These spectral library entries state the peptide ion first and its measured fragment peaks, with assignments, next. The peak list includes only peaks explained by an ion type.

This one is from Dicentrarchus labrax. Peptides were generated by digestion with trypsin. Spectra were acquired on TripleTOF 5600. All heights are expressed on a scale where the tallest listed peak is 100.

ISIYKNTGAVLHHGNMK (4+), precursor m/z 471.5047
'201.123': 23 "b(2)"
'296.194': 15 "b(3)-H2O"
'532.284': 31 "y(10) 2+"
'561.641': 54 "y(15) 3+"
'582.796': 15 "y(11) 2+"
'586.266': 23 "y(5)"
'590.647': 100 "y(16) 3+"
'639.828': 15 "y(12) 2+"
'703.872': 15 "y(13) 2+"
'723.330': 15 "y(6)"
'1569.779': 15 "y(14)"
Confidence: 99%